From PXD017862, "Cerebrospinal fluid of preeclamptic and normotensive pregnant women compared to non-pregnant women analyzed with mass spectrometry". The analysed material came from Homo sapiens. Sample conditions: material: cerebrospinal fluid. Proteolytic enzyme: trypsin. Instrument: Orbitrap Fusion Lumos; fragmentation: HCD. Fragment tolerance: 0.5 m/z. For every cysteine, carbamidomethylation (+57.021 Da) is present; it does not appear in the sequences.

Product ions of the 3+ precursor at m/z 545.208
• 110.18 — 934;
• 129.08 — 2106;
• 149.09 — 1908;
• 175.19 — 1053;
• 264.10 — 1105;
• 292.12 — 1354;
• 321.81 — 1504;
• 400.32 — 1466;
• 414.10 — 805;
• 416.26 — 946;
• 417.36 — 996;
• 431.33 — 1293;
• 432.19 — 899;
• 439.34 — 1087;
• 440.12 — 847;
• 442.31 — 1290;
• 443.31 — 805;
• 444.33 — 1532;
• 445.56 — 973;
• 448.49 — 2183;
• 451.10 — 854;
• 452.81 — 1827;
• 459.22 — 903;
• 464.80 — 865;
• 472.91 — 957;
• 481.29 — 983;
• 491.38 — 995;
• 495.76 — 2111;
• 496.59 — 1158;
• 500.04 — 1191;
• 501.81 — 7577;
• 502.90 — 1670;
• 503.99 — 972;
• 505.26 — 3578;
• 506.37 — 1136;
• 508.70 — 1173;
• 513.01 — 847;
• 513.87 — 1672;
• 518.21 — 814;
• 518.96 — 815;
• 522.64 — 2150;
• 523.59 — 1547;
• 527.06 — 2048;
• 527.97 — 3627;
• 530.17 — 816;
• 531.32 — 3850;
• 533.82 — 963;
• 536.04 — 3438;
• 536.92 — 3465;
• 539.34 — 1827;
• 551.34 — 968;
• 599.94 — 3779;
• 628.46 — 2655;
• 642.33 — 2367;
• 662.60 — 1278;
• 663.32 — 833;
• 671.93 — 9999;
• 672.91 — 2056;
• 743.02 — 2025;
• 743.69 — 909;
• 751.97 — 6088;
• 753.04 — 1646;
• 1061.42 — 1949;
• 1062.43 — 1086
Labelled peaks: y1 +R = 175.19, y4 +GIC = 505.26, y5 +H = 642.33, y5++ = 321.81, y7++ +CD = 459.22, y9 +GS = 1061.42, y9++ = 531.32, y10++ +H = 599.94, y11++ +G = 628.46, y12++ +S = 671.93, y13++ +C = 751.97, y13+++ = 501.81, b2 +MC = 292.12, b8++ = 439.34, a2 = 264.10, y12+++ or y3 = 448.49, parent-H2O+++ = 539.34, immonium H = 110.18, y4 isotope = 506.37, y9 isotope = 1062.43
Best hit: MCSGHGSCDHGICR
Reliability: 0.99
Mods: only the fixed ones
Elemental formula: C60H96N24O22S4
Calculated monoisotopic mass: 1632.6014 Da
Bond coverage: 10 of 13
Protein's organism: Homo sapiens